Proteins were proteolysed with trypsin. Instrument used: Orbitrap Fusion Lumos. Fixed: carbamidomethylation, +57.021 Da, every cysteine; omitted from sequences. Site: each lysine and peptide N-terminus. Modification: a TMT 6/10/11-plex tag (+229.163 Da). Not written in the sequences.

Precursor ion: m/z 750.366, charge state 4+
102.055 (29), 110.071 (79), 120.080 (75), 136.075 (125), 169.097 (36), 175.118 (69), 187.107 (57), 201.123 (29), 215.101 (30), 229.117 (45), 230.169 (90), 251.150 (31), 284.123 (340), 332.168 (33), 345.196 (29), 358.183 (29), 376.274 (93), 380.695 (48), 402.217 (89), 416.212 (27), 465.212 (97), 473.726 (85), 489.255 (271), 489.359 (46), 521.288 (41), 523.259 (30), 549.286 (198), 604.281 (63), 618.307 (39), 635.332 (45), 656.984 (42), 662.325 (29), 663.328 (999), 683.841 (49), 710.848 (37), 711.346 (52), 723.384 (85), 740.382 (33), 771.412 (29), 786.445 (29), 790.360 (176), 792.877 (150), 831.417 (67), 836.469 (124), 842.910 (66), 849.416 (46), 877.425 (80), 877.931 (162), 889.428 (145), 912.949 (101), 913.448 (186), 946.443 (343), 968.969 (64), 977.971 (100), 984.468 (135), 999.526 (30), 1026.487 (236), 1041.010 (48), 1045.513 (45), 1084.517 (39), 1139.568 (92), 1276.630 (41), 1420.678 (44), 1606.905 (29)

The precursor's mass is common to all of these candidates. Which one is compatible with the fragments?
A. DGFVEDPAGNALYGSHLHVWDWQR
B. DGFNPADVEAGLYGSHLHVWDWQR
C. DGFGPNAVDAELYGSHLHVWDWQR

Pick B, DGFNPADVEAGLYGSHLHVWDWQR.

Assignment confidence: 99%
Peaks accounted for: 175.118 y1 | 489.255 y3 | 604.281 y4 | 790.360 y5 | 889.428 y6 | 1026.487 y7 | 1139.568 y8 | 1276.630 y9 | 1420.678 y11 | 710.848 y11++ | 877.425 y14++ | 912.949 y15++ | 1084.517 y18++ | 345.196 b1 | 402.217 b2 | 549.286 b3 | 663.328 b4 | 831.417 b6 | 946.443 b7 | 1045.513 b8 | 977.971 b17-H2O++ | 521.288 a3 | 635.332 a4 | 169.097 int. PA | 187.107 int. DV-CO | 201.123 int. VE-CO | 215.101 int. DV | 229.117 int. VE | 251.150 int. HL | 284.123 int. PAD | 102.055 imm E | 110.071 imm H | 120.080 imm F | 136.075 imm Y | 230.169 tag ion | 711.346 y11++ 13C | 877.931 y14++ 13C | 913.448 y15++ 13C